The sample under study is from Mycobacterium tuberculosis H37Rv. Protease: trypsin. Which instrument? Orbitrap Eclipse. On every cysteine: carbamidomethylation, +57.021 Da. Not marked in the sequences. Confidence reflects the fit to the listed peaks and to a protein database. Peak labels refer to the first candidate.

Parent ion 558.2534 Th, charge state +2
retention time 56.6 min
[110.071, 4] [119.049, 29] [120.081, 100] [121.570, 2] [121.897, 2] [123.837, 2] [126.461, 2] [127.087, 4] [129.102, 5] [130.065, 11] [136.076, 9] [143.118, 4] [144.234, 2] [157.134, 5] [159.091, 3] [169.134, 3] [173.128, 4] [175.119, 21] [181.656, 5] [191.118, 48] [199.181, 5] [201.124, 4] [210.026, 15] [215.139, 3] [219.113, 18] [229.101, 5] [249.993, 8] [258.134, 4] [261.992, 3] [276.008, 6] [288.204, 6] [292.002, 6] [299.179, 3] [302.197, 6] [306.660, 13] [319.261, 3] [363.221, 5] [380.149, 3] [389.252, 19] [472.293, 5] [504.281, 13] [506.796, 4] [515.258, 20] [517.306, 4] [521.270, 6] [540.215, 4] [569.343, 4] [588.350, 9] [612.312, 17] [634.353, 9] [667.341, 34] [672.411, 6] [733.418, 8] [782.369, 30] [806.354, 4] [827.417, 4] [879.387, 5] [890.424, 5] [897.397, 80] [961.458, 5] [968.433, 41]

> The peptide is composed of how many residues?
Number of residues: 9.

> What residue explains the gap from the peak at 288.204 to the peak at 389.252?
The gap equals 101.048 and corresponds to threonine (T), which has a residue mass of 101.048.

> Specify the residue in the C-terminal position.
Arginine [R].

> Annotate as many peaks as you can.
175.119 [y1 +R], 288.204 [y2 +I], 389.252 [y3 +T], 504.281 [y4 +D], 667.341 [y5 +Y], 782.369 [y6 +D], 897.397 [y7 +D], 968.433 [y8 +A], 219.113 [b2 +FA], 879.387 [y7-18], 191.118 [a2], 215.139 [int TI], 380.149 [int YDT], 120.081 [imm(F)], 136.076 [imm(Y)]

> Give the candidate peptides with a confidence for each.
FADDYDTIR [99%]

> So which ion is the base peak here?
Identity of m/z 120.081: imm(F) - the immonium ion of phenylalanine.